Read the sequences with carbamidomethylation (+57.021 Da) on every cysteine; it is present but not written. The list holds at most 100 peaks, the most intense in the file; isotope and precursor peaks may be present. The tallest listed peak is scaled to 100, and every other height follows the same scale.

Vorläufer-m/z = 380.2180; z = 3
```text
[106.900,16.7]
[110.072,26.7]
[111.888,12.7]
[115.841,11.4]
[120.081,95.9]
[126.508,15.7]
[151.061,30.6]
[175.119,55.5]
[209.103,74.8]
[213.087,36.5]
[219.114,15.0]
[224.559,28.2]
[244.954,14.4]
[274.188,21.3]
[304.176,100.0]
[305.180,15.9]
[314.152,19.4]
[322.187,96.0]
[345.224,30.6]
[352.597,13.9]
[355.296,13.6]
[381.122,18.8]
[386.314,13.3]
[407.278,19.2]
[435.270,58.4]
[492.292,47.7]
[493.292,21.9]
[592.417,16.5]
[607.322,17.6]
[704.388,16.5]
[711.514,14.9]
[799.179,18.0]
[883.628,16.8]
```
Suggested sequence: HALIPDFAVR, probability 0.99
Modifications: none; Chemical formula: C53H83N15O13; Monoisotopic mass: 1137.6295 Da; Explained intensity: 72%; Bonds covered: 8 of 9; Protein: Cilia- and flagella-associated protein 61 (CFAP61, A8IF44); Taxon: Chlamydomonas reinhardtii; Neutral mass: 1137.632 Da; Residues whose order the peaks leave open: H1-A2
Assignments: 175.119 (y1); 274.188 (y2); 345.224 (y3); 492.292 (y4); 607.322 (y5); 209.103 (b2); 322.187 (b3); 435.270 (b4); 304.176 (b3-H2O); 407.278 (a4); 213.087 (internal-PD); 219.114 (internal-FA); 110.072 (H immonium); 120.081 (F immonium); 305.180 (b3-H2O M+1); 493.292 (y4 M+1)

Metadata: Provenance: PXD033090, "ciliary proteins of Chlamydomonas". The sample material stems from Chlamydomonas reinhardtii. Recorded for this sample: strain: 21gr (CC-1690, mt+); genotype: wild type; material: cilia. Proteins were digested with trypsin. Acquisition: HCD on Q Exactive HF.